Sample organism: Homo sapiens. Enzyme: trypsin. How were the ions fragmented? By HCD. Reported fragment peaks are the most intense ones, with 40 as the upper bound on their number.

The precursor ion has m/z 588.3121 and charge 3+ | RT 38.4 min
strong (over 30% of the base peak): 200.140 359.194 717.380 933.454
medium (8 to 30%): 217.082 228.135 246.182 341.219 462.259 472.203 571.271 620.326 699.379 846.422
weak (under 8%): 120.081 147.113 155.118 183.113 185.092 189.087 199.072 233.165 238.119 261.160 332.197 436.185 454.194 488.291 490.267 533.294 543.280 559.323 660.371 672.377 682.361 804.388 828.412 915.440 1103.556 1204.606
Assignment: NIIFATGISEPSASEVK
Conf.: 99%
Formula: C78H127N19O27 | Theoretical neutral mass: 1761.9149 Da | Explained intensity: 70% | Protein's organism: Homo sapiens | Observed mass: 1761.914 Da
Labelled peaks: 120.081 is F immonium; 147.113 is y1; 185.092 is internal PS; 189.087 is internal SE-CO; 199.072 is internal SE-H2O; 200.140 is a2; 217.082 is internal SE; 228.135 is b2; 233.165 is internal IF-CO; 246.182 is y2; 261.160 is internal IF; 332.197 is internal IFA; 341.219 is b3; 359.194 is y7++; 462.259 is y4; 472.203 is internal PSASE; 488.291 is b4; 533.294 is y5; 543.280 is y11-H2O++; 559.323 is b5; 571.271 is internal PSASEV; 620.326 is y6; 660.371 is b6; 699.379 is b7-H2O; 828.412 is y8-H2O; 846.422 is y8; 915.440 is y9-H2O; 933.454 is y9; 1103.556 is y11; 1204.606 is y12